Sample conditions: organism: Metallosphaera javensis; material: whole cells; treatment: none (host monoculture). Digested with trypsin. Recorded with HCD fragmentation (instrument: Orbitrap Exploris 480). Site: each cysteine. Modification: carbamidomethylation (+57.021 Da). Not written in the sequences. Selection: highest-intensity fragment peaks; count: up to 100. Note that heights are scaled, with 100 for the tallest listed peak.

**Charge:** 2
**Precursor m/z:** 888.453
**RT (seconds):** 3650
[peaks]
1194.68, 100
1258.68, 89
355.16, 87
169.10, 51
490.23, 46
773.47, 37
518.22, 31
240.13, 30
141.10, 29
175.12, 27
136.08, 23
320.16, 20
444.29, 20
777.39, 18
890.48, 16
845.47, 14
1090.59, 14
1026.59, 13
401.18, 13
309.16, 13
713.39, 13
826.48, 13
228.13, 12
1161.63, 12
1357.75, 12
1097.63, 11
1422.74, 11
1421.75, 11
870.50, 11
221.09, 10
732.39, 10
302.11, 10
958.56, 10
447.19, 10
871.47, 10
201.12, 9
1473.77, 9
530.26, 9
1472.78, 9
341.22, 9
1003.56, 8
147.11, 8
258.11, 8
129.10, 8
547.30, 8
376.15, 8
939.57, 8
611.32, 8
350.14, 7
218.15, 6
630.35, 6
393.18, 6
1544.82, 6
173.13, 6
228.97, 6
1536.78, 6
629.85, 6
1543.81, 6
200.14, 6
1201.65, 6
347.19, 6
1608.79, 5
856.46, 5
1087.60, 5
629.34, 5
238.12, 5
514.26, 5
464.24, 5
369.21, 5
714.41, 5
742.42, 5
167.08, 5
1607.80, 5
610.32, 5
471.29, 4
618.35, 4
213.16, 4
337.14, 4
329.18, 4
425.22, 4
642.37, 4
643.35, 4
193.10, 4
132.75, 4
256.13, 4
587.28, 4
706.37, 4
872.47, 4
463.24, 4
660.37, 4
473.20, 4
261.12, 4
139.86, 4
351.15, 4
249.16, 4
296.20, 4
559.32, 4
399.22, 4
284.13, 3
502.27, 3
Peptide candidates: {"PAADYPASLIAM(+15.99)DAVVR": "firm"}
Modified residues: oxidation on M12; Backbone bonds with an ion: 12 of 16; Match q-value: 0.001; Precursor neutral mass: 1774.891 Da; Order taken from the database: P1-A2, A11-M12, A14-V16
Labelled peaks: 1194.68 = y12-CH4SO, 1258.68 = y12, 355.16 = b4, 169.10 = b2, 490.23 = a5, 518.22 = b5, 240.13 = b3, 141.10 = a2, 175.12 = y1, 136.08 = immonium Y, 444.29 = y4, 777.39 = y7, 890.48 = y8, 1090.59 = y10, 1026.59 = y10-CH4SO, 713.39 = y7-CH4SO, 826.48 = y8-CH4SO, 1161.63 = y11, 1357.75 = y13-CH4SO, 1097.63 = y11-CH4SO, 1422.74 = y13 13C, 1421.75 = y13, 447.19 = ADYP internal, 201.12 = SL internal, 1473.77 = y14-CH4SO 13C, 1472.78 = y14-CH4SO, 1003.56 = y9, 258.11 = AAD internal, 376.15 = DYP internal, 939.57 = y9-CH4SO, 630.35 = y12(2+) 13C, 1544.82 = y15-CH4SO 13C, 173.13 = SL-CO internal, 1536.78 = y14, 629.85 = y12(2+), 1543.81 = y15-CH4SO, 856.46 = precursor-CH4SO(2+), 238.12 = PAS-H2O internal, 369.21 = PASL internal, 1607.80 = y15, 256.13 = PAS internal, 872.47 = y8-H2O, 261.12 = YP internal, 559.32 = y5